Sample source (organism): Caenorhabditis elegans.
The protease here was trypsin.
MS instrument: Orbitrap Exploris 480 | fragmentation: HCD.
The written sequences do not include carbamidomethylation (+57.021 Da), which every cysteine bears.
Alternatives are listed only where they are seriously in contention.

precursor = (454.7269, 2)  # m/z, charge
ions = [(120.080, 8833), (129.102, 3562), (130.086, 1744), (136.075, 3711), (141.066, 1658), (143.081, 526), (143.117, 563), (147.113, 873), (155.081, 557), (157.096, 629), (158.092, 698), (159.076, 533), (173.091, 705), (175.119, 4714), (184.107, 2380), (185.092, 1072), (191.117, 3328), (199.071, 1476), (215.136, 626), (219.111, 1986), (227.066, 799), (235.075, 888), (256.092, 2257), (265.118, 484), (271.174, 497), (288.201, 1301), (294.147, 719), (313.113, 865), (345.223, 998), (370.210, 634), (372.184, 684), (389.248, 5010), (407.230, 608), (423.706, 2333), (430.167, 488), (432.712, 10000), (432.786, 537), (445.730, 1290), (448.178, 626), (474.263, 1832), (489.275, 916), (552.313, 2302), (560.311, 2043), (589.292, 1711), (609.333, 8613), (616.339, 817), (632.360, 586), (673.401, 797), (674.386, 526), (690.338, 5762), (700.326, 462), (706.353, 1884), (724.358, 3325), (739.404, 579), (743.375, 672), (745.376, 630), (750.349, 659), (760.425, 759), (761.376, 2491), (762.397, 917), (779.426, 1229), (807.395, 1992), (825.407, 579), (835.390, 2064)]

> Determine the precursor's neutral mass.
The expression (m/z − 1.00728) × 2 evaluates to 907.439 Da.

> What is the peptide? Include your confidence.
* FATDEVAR | 0.99

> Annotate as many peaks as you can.
120.080 = immonium F | 158.092 = y1-NH3 | 175.119 = y1 | 191.117 = a2 | 219.111 = b2 | 345.223 = y3 | 372.184 = y7-H2O++ | 474.263 = y4 | 589.292 = y5 | 690.338 = y6 | 761.376 = y7

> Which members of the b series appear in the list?
b2.

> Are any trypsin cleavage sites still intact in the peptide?
Count: 0.

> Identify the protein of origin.
cGMP-dependent protein kinase interacting domain-containing protein (mel-11, G5ECD7), residues 807 to 814.